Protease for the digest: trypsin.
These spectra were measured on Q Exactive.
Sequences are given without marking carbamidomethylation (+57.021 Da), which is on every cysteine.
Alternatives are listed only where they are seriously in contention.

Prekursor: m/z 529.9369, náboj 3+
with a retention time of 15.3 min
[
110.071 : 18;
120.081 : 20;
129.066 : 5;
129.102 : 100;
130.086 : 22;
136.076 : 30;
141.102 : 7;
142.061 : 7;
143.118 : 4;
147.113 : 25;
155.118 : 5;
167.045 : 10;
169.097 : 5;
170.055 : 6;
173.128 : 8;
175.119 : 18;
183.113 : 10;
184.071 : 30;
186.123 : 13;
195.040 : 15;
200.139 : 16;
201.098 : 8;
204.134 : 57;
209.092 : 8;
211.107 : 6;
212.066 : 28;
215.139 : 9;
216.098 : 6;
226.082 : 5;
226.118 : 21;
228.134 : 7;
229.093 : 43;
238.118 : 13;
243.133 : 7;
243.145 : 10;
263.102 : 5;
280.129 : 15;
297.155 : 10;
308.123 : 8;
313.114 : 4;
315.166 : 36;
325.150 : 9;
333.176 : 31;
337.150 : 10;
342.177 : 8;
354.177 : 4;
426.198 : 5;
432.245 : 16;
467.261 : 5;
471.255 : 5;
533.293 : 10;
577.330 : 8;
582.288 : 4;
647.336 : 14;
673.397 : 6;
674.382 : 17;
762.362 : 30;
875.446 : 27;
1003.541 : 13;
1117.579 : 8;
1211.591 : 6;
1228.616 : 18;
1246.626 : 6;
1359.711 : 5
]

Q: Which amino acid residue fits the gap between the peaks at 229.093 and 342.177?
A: It works out to 113.084, which fits leucine or isoleucine (L/I) (residue mass 113.084).

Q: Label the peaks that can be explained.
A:
147.113	y1
204.134	y2
333.176	y3
432.245	y4
533.293	y5
647.336	y6
762.362	y7
875.446	y8
1003.541	y9
1117.579	y10
1246.626	y11
1359.711	y12
229.093	b2
342.177	b3
129.102	y1-H2O
130.086	y1-NH3
186.123	y2-H2O
315.166	y3-H2O
1228.616	y11-H2O
212.066	b2-NH3
325.150	b3-NH3
201.098	a2
200.139	NI-CO internal
215.139	IE-CO internal
216.098	NT internal
228.134	NI internal
243.133	IE internal
243.145	NK internal
471.255	NKLD internal

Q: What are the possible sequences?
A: NNIENKLDNTVEGK (prob. 99%)